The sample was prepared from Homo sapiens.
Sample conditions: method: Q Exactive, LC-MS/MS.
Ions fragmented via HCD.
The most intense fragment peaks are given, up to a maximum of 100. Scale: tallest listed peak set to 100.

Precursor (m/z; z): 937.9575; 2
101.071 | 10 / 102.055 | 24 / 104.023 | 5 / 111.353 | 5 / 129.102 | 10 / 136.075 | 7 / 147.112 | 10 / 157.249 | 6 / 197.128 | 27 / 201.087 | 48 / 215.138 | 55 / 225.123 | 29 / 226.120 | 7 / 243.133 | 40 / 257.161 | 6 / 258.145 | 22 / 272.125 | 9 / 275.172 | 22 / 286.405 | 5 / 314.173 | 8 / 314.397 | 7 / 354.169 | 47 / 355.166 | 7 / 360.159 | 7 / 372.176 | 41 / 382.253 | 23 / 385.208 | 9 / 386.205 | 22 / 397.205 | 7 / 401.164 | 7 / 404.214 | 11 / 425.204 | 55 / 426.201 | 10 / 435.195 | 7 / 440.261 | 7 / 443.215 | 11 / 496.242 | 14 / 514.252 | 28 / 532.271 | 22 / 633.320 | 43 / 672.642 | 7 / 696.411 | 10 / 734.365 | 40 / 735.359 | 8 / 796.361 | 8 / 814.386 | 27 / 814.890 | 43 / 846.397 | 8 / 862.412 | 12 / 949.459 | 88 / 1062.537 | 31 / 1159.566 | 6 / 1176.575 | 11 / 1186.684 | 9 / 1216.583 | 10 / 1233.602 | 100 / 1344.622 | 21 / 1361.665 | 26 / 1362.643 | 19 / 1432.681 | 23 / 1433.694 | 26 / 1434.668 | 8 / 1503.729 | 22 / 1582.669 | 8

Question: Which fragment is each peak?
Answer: 147.112 y1+, 275.172 y2+, 404.214 y3+, 532.271 y4+, 633.320 y5+, 734.365 y6+, 862.412 y7+, 949.459 y8+, 1062.537 y9+, 1176.575 y10+, 1233.602 y11+, 1361.665 y12+, 1432.681 y13+, 1503.729 y14+, 243.133 b2+, 372.176 b3+, 443.215 b4+, 514.252 b5+, 129.102 y1-H2O+, 257.161 y2-H2O+, 258.145 y2-NH3+, 386.205 y3-H2O+, 1159.566 y10-NH3+, 1216.583 y11-NH3+, 1344.622 y12-NH3+, 225.123 b2-H2O+, 354.169 b3-H2O+, 425.204 b4-H2O+, 496.242 b5-H2O+, 102.055 a1+, 215.138 a2+, 201.087 internal-EA, 272.125 internal-EAA, 314.173 internal-LEA, 385.208 internal-LEAA, 101.071 immonium Q, 1433.694 y13+ isotope

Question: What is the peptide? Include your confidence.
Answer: ELEAAQGNLSQTTQEQK
Match probability: 99%
Could also be: none found